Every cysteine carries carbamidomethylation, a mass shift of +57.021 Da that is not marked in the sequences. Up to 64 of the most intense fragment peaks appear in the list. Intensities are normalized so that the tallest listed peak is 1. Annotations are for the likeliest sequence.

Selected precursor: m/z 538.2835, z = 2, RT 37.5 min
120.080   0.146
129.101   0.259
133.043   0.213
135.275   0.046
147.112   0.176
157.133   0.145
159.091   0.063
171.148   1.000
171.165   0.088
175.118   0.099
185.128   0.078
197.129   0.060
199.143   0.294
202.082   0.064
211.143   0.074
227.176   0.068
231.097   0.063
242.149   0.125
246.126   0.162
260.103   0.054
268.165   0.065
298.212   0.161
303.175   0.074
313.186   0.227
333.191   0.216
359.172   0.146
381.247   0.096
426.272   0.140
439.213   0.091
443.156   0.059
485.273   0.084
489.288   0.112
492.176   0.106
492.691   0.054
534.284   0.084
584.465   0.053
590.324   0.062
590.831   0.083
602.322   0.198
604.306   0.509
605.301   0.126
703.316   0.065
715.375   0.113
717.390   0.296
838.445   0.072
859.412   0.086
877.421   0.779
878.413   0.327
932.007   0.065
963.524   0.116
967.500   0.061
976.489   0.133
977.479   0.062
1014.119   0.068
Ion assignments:
ion	m/z
y1-H2O	129.101
Imm-C(cam)	133.043
y1	147.112
Imm-W	159.091
a2	171.148
b2	199.143
y2	333.191
b3	359.172
y7++	439.213
y5	604.306
y6	717.390
y7	877.421
y8	976.489
Proposed peptide: VVCIN[+0.9840]GVWK
Match confidence: 0.98
PTMs: deamidation on N5; Calculated mass: 1074.5532 Da; Matched intensity: 51%; Backbone bonds with an ion: 6 of 8; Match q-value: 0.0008; Species: Caenorhabditis elegans; Residues whose order the peaks leave open: N5-V7

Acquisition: Sample species: Caenorhabditis elegans. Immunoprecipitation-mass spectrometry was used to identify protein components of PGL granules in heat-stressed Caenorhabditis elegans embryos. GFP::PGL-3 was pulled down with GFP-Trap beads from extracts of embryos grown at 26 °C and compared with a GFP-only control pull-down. Sample details: material: embryos; treatment: heat stress (26 °C); extract: GFP-Trap immunoprecipitation. Peptides were produced with trypsin as the protease. Precursors were fragmented using HCD; instrument: Orbitrap Exploris 480.